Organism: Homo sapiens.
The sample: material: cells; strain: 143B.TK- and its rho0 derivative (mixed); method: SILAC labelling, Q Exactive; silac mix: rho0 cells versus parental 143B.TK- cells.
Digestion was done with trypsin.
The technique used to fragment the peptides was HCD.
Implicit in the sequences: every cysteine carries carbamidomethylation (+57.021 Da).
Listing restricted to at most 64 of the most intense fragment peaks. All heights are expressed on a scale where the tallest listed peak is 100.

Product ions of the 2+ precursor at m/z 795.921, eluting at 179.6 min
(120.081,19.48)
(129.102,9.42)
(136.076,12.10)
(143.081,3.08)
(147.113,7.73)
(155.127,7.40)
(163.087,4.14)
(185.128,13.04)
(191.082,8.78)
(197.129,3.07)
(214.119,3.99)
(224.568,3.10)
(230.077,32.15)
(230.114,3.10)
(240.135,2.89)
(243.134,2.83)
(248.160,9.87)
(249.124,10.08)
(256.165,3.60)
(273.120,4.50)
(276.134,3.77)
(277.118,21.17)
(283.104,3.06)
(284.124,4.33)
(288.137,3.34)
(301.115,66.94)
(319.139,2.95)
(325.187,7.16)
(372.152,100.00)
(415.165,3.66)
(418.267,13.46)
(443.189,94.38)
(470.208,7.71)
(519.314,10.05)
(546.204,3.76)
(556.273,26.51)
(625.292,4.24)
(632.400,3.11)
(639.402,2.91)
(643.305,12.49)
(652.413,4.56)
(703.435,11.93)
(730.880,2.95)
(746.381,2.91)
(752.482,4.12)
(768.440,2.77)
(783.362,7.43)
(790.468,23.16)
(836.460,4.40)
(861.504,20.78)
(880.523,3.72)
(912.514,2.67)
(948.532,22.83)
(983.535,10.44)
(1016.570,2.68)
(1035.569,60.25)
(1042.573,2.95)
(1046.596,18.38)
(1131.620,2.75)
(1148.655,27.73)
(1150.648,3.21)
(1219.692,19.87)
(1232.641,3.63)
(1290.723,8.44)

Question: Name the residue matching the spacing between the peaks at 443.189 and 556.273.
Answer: Observed 113.084, residue mass 113.084, matched to leucine or isoleucine (L/I).

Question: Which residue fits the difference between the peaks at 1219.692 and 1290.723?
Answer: A gap of 71.031 fits alanine (A), residue mass 71.037.

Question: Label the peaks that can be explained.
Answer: y1 = 147.113; y2 = 248.160; y4 = 418.267; y5 = 519.314; y6 = 632.400; y7 = 703.435; y8 = 790.468; y9 = 861.504; y10 = 948.532; y11 = 1035.569; y12 = 1148.655; y13 = 1219.692; y14 = 1290.723; b2 = 230.077; b3 = 301.115; b4 = 372.152; b5 = 443.189; b6 = 556.273; b7 = 643.305; y1-H2O = 129.102; y12-NH3 = 1131.620; b3-H2O = 283.104; b7-H2O = 625.292; b9-H2O = 783.362; a3 = 273.120; int(AA) = 143.081; int(AL) = 185.128; int(AAA) = 214.119; int(ASA) = 230.114; int(AAL) = 256.165

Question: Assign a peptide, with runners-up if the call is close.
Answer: [Carbamyl]-DAAAALSSASALTGLTK 0.99

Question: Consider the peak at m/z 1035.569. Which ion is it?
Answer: The ion y11 gives the peak at m/z 1035.569; it corresponds to the last 11 residues (SSASALTGLTK), charge 1+.